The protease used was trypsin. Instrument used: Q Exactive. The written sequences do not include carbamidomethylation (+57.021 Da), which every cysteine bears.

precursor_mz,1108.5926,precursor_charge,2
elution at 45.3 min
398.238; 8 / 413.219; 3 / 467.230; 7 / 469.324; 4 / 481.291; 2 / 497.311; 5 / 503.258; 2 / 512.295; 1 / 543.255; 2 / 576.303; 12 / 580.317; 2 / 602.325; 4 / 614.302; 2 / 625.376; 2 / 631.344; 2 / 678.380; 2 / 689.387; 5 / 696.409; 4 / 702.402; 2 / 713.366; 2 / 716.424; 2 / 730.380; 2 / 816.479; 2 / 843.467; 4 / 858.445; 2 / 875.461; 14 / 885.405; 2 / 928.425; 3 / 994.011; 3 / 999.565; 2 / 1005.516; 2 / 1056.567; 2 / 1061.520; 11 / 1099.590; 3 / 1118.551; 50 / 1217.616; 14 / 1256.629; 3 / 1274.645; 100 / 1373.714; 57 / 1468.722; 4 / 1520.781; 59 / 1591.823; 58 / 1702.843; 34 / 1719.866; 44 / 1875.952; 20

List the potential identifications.
LVQGVQAFVGVGGEWLNDLSK (99%)

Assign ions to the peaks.
| m/z | ion |
|---|---|
| 576.303 | y5 |
| 689.387 | y6 |
| 875.461 | y7 |
| 1061.520 | y9 |
| 1118.551 | y10 |
| 1217.616 | y11 |
| 1274.645 | y12 |
| 1373.714 | y13 |
| 1520.781 | y14 |
| 1591.823 | y15 |
| 1719.866 | y16 |
| 1875.952 | y18 |
| 398.238 | b4 |
| 497.311 | b5 |
| 625.376 | b6 |
| 696.409 | b7 |
| 843.467 | b8 |
| 999.565 | b10 |
| 858.445 | y7-NH3 |
| 1256.629 | y12-H2O |
| 1702.843 | y16-NH3 |
| 994.011 | y19-NH3++ |
| 678.380 | b7-H2O |
| 1099.590 | parent-H2O++ |
| 413.219 | QGVQ internal |
| 543.255 | EWLN internal |

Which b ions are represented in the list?
b4, b5, b6, b7, b8 and b10.

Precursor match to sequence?
Calculated m/z 1108.5891 implies an error of +3.1 ppm.

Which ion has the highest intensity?
m/z 1274.645 = y12; the last 12 residues (GVGGEWLNDLSK), charge 1+.

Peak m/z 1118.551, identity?
The signal at m/z 1118.551 is annotated y10: the last 10 residues (GGEWLNDLSK), charge 1+.